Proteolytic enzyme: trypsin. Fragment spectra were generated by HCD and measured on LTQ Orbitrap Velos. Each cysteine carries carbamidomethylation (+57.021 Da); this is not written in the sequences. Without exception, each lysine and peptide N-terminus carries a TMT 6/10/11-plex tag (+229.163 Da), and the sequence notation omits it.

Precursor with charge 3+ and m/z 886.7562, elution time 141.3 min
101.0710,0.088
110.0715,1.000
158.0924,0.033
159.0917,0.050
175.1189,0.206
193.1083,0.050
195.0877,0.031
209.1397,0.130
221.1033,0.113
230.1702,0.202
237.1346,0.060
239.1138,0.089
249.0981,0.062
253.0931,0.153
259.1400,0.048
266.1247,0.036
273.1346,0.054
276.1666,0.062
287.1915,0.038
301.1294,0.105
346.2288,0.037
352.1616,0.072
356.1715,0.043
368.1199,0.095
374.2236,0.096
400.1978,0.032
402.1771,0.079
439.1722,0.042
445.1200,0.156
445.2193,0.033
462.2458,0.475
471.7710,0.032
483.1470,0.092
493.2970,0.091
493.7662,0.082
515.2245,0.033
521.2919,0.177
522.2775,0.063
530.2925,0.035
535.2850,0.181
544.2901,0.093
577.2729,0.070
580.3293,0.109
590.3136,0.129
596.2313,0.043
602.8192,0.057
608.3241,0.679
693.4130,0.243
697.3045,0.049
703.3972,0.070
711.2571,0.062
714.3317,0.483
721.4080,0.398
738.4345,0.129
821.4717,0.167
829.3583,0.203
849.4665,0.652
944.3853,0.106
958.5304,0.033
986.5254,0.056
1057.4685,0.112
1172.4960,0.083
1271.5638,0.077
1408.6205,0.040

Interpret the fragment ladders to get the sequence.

The precursor at m/z 886.7562, charge 3+, has a neutral mass of 2657.247 Da.

y ions: C-terminus first, starting mass water plus a proton (19.018):
y1 175.1189: +156.1011 = R
y2 276.1666: +101.0477 = T
y3 462.2458: +186.0792 = W
y4 577.2729: +115.0271 = D
y5 714.3317: +137.0588 = H
y6 829.3583: +115.0266 = D
y7 944.3853: +115.0270 = a mass that would fit D
y8 1057.4685: +113.0832 = L/I
y9 1172.4960: +115.0275 = D
y10 1271.5638: +99.0678 = V
y11 1408.6205: +137.0567 = H
What remains between the final y ion and the whole peptide (MH+)? 1249.63 = unidentified residues

Stepping through the b ions from the N-terminus, beginning from a proton (1.007):
b1 287.1915: +286.1842 = G with the terminal +229.16
b2 374.2236: +87.0321 = S
b3 521.2919: +147.0683 = F
b4 608.3241: +87.0322 = S
b5 721.4080: +113.0839 = L/I
b6 849.4665: +128.0585 = Q
b7 986.5254: +137.0589 = H

The complement of y 1408.6205 lies 264.12 from b 986.5254: a gap that fits T + Y (order open)

Reading, N- to C-terminus: GSFSLQH{264.12}HVDL{115.0270}DHDWTR (unresolved stretches are given as masses). I and L are not distinguished.

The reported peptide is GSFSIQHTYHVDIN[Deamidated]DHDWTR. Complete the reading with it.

264.12 = TY (calculated 264.111)
115.0270 = N[Deamidated] (calculated 115.027)
The whole peptide comes to 2657.246 Da, against 2657.247 measured.

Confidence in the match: 0.99
Peak assignments: 110.0715: imm(H), 608.3241: b4, 849.4665: b6, 714.3317: y5, 462.2458: y3, 721.4080: b5, 693.4130: a5, 175.1189: y1, 829.3583: y6, 230.1702: intact tag, 535.2850: b8-H2O 2+, 521.2919: b3, 821.4717: a6, 253.0931: internal DH, 209.1397: internal HV-CO, 590.3136: b4-H2O, 221.1033: internal HT-H2O, 1057.4685: y8, 580.3293: a4, 944.3853: y7, 301.1294: internal YH, 374.2236: b2, 368.1199: internal N[Deamidated]DH, 544.2901: b8 2+, 483.1470: internal N[Deamidated]DHD, 493.2970: a3, 239.1138: internal HT, 101.0710: imm(Q), 1172.4960: y9, 493.7662: b7 2+, 402.1771: internal HTY, 1271.5638: y10, 352.1616: internal HVD, 703.3972: b5-H2O, 577.2729: y4, 276.1666: y2, 237.1346: internal HV, 986.5254: b7, 273.1346: internal YH-CO, 159.0917: imm(W), 697.3045: y5-NH3, 259.1400: y2-NH3, 439.1722: internal HDW, 1408.6205: y11, 287.1915: b1, 346.2288: a2, 266.1247: internal QH, 445.2193: y3-NH3, 158.0924: y1-NH3, 515.2245: internal YHVD, 958.5304: a7, 400.1978: internal YHV